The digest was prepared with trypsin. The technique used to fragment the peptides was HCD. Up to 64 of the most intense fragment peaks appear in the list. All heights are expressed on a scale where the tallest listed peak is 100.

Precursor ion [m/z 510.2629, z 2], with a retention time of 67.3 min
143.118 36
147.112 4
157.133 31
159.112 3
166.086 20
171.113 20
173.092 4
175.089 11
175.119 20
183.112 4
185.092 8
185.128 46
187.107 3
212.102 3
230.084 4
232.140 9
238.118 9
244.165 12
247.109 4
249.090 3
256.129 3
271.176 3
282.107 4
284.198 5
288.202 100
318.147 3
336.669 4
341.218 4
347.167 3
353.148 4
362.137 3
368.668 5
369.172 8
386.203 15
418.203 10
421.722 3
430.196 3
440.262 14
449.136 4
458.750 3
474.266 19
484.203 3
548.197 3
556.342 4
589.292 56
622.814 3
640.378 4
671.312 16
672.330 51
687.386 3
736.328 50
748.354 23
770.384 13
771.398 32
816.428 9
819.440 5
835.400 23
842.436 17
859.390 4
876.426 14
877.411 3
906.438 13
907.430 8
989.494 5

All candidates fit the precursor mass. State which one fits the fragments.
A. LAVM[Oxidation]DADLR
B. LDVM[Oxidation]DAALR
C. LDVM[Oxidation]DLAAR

A, LAVM[Oxidation]DADLR.

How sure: 99%
Peak annotations: y2 at 288.202, y5 at 589.292, y6-CH4SO at 672.330, y6 at 736.328, b2 at 185.128, AV-CO internal at 143.118, y7-CH4SO at 771.398, a2 at 157.133, y7 at 835.400, y1 at 175.119, AV internal at 171.113, y4 at 474.266, y8-CH4SO at 842.436, y3-NH3 at 386.203, y8 at 906.438, y7^2+ at 418.203, b3 at 284.198, y6^2+ at 368.668, y6-CH4SO^2+ at 336.669, VM[Oxidation] internal at 247.109, M[Oxidation]DAD internal at 449.136, y2-NH3 at 271.176, AVM[Oxidation] internal at 318.147, VM[Oxidation]D internal at 362.137